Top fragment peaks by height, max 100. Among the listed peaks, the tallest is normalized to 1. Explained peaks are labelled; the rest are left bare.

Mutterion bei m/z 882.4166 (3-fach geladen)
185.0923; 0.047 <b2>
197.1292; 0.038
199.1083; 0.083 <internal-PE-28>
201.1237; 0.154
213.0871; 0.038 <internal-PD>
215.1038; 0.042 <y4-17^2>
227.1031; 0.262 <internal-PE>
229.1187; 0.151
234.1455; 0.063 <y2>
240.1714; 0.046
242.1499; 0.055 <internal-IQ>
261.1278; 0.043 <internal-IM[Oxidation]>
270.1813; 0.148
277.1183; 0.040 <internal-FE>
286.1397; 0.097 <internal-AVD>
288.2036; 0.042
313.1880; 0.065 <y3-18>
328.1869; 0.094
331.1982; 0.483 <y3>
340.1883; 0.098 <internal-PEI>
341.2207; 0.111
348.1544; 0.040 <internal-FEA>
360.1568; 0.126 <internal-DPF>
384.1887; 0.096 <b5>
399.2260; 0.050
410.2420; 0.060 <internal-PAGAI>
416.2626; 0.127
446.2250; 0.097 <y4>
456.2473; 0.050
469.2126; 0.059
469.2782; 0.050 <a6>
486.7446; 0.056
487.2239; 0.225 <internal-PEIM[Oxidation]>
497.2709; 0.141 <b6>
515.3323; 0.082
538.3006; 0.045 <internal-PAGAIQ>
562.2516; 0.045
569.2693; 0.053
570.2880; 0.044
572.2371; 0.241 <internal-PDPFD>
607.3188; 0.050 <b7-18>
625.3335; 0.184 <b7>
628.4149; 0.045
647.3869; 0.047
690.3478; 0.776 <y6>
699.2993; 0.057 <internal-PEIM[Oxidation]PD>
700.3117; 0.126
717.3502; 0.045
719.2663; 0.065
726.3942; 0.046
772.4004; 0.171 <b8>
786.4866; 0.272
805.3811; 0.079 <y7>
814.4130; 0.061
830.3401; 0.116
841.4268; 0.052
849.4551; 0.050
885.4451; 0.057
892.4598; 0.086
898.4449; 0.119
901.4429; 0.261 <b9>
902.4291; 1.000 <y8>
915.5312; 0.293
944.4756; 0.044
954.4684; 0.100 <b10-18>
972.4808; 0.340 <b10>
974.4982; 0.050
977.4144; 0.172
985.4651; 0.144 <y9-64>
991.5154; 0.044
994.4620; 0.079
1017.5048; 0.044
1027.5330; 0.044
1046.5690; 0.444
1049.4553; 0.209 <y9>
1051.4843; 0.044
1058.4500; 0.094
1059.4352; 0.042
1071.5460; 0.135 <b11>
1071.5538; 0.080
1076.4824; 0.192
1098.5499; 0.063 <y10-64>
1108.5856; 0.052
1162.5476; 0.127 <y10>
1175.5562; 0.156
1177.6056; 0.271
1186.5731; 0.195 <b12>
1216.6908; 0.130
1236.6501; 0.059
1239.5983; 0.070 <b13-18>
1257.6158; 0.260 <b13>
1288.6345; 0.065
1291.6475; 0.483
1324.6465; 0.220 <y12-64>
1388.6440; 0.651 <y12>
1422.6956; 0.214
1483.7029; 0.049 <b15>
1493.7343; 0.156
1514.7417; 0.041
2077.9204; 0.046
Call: SPAGAIQFEAVDAPEIM[Oxidation]PDPFDPSK
Confidence: high, 99%
Mods: oxidation on M17 | Elemental formula: C118H177N27O40S | Monoisotopic mass: 2644.2367 Da | Mass error: -3.3 ppm | Backbone bonds with an ion: 18 of 24 | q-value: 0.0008 | Source protein: Catalase-peroxidase (katG, A0AAW6S0H9) | Position in protein: 343-367 | Protein's organism: Enterobacter cloacae | Precursor neutral mass: 2644.228 Da | Residues the ladder does not order: S1-P2, A3-A5, P14-E15, P20-F21, S24-K25

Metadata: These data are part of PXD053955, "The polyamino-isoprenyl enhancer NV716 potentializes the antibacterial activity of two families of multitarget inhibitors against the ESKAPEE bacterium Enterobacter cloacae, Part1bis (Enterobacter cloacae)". Species of origin: Enterobacter cloacae. The sample: strain: ATCC 23355; material: cell lysate; extract: streptavidin enrichment of click-labelled proteins. The protein sample was treated with trypsin for digestion. Instrument = Q Exactive Plus. Fragment m/z values are singly charged equivalents where a charge could be assigned, and as recorded otherwise.